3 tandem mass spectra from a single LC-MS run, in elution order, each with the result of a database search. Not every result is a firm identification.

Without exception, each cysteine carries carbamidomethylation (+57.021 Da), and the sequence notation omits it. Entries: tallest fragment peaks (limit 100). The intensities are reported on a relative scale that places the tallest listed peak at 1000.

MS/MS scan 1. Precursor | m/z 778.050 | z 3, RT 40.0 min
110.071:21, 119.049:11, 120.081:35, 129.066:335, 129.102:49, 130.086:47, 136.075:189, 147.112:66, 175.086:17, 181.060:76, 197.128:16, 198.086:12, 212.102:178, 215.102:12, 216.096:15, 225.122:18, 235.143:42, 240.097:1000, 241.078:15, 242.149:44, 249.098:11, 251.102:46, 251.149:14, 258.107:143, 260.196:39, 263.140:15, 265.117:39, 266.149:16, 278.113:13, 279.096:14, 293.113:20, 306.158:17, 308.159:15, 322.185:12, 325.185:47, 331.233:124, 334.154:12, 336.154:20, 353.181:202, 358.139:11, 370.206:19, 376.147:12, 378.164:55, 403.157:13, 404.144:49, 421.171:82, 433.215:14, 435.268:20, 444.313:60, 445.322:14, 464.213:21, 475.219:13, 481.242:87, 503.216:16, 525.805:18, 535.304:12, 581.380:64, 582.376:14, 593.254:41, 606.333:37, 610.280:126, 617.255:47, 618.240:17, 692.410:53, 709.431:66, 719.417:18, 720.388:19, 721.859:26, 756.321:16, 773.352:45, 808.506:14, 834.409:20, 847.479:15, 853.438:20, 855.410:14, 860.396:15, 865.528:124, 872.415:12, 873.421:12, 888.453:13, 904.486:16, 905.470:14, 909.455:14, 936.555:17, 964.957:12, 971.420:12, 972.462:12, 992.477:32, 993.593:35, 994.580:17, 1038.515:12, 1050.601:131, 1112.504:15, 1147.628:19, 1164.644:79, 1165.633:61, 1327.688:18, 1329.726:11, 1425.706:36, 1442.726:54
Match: [Acetyl]-SQIQEYVDYNGGAGVQHIALK - 99%
Fragment assignments:
110.071  imm(H)
129.066  internal GA
129.102  y1-H2O
130.086  y1-NH3
136.075  imm(Y)
147.112  y1
215.102  internal VD
235.143  internal YV-CO
240.097  b2-H2O
241.078  b2-NH3
242.149  internal QI
251.102  internal DY-CO
251.149  internal HI
258.107  b2
260.196  y2
263.140  internal YV
265.117  internal EY-CO
278.113  internal YN
279.096  internal DY
293.113  internal EY
322.185  internal HIA
331.233  y3
353.181  b3-H2O
370.206  internal QIQ
378.164  internal YVD
403.157  internal QEY-H2O
421.171  internal QEY
435.268  internal HIAL
444.313  y4
481.242  b4-H2O
525.805  y11²⁺
581.380  y5
610.280  b5-H2O
692.410  y6-NH3
709.431  y6
721.859  y14²⁺
773.352  b6-H2O
808.506  y7
865.528  y8
872.415  b7-H2O
873.421  b7-H2O M+1
936.555  y9
992.477  b18-H2O²⁺
993.593  y10
1050.601  y11
1147.628  y12-NH3
1164.644  y12
1327.688  y13
1425.706  y14-NH3
1442.726  y14

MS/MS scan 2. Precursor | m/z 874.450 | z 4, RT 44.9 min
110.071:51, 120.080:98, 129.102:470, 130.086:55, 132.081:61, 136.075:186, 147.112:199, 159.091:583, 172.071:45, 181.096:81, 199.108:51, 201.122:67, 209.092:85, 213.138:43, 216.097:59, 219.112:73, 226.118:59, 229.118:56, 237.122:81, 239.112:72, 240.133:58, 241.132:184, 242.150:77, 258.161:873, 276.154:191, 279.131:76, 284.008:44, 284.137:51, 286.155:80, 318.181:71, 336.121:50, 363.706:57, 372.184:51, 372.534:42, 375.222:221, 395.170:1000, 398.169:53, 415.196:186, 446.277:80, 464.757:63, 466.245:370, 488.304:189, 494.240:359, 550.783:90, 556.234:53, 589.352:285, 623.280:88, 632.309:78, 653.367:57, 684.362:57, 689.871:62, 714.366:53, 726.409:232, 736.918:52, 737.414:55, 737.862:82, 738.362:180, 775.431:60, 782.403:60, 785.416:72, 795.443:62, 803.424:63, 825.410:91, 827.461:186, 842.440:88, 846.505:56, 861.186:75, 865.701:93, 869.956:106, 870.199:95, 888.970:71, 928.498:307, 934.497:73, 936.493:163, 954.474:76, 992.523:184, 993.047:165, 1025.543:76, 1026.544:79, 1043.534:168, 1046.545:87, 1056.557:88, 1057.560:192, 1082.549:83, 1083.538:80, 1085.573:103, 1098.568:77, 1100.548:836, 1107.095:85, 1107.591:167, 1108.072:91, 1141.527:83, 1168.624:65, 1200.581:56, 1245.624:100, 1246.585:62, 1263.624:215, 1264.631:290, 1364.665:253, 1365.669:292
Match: EPWVEQDKFGKVKFAVLQ[Deamidated]TYGDTTHTLVEK - 50%; EPWVEQDKFGKVKFAVLQTYGDTTHTLVEK isolated at M+1 - 45%
Fragment assignments (first sequence):
110.071  imm(H)
120.080  imm(F)
129.102  y1-H2O
130.086  y1-NH3
136.075  imm(Y)
147.112  y1
159.091  imm(W)
199.108  a2
201.122  internal VE-CO
209.092  b2-H2O
219.112  internal FA
229.118  internal VE
239.112  internal TH
258.161  internal WV-CO
276.154  y2
284.137  internal PW
286.155  internal WV
318.181  internal FAV
363.706  y6²⁺
372.184  internal QDK
375.222  y3
395.170  b3-H2O
415.196  internal WVE
446.277  internal VKFA
464.757  y8²⁺
488.304  y4
494.240  b4-H2O
550.783  y10²⁺
589.352  y5
623.280  b5-H2O
632.309  y11²⁺
726.409  y6
738.362  y13-H2O²⁺
827.461  y7
869.956  p-H2O⁴⁺
870.199  p-NH3⁴⁺
888.970  y16²⁺
928.498  y8
936.493  b16-NH3²⁺
992.523  b17-H2O²⁺
993.047  b17-NH3²⁺
1025.543  y9-H2O
1026.544  y18²⁺
1043.534  y9
1057.560  b18-NH3²⁺
1082.549  y10-H2O
1083.538  y10-NH3
1100.548  y10
1107.591  b19-H2O²⁺
1108.072  b19-NH3²⁺
1141.527  b9-H2O
1168.624  y21²⁺
1245.624  y11-H2O
1246.585  y11-NH3
1263.624  y11
1264.631  y11 M+1
1364.665  y12
1365.669  y12 M+1

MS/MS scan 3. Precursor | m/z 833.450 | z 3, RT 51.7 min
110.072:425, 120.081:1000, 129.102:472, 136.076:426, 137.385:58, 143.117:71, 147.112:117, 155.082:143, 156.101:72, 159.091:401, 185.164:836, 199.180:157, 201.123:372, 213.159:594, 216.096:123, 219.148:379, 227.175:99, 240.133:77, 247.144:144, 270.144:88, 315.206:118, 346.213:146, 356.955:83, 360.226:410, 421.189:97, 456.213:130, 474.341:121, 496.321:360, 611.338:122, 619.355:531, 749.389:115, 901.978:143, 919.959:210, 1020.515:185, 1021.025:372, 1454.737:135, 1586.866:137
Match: IVFVLSSALNPWNKEMGDHLVK isolated at M+1 - 60%
Fragment assignments:
110.072  imm(H)
120.081  imm(F)
129.102  y1-H2O
147.112  y1
159.091  imm(W)
185.164  a2
201.123  internal LS
213.159  b2
219.148  internal VF-CO
247.144  internal VF
346.213  internal VFV
360.226  b3
456.213  y8-NH3²⁺
496.321  y4
919.959  y16²⁺

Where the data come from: Species: Homo sapiens. Protease used: trypsin. Fragmentation technique: HCD.